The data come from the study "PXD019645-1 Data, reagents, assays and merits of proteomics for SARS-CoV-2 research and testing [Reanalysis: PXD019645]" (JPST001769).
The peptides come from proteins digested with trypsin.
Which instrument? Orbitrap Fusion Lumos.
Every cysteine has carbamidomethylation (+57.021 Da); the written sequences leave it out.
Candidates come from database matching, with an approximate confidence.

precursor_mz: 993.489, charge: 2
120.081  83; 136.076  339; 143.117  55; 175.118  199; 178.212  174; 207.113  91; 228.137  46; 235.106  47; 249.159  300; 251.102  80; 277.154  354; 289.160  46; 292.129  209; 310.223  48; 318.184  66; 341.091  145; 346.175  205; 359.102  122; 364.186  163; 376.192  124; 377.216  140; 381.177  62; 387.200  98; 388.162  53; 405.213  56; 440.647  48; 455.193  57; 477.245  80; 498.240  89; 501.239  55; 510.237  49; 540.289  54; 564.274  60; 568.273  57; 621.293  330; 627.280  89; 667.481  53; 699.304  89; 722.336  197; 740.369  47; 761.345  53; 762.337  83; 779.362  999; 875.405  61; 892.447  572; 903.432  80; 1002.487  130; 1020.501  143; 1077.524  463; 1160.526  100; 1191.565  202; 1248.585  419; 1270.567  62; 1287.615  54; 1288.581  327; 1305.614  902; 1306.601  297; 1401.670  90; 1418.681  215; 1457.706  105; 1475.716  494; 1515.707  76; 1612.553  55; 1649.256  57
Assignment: IYSFGLGGNGQLGTGSTSNR, firm, 99%
Calculated mass: 1984.9603 Da
Bond coverage: 18 of 19
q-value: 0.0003
Stretches of unproven order: I1-Y2
Fragment matches:
mz,ion
175.118,y1 +R
289.160,y2 +N
376.192,y3 +S
477.245,y4 +T
564.274,y5 +S
621.293,y6 +G
722.336,y7 +T
779.362,y8 +G
892.447,y9 +L
1020.501,y10 +Q
1077.524,y11 +G
1191.565,y12 +N
1248.585,y13 +G
1305.614,y14 +G
1418.681,y15 +L
1475.716,y16 +G
277.154,b2 +IY
364.186,b3 +S
568.273,b5 +FG
761.345,y8-H2O
762.337,y8-NH3
1002.487,y10-H2O
1287.615,y14-H2O
1288.581,y14-NH3
1401.670,y15-NH3
1457.706,y16-H2O
346.175,b3-H2O
249.159,a2
207.113,SF-CO internal
235.106,SF internal
251.102,YS internal
292.129,SFG internal
405.213,SFGL internal
455.193,YSFG internal
120.081,F immonium
136.076,Y immonium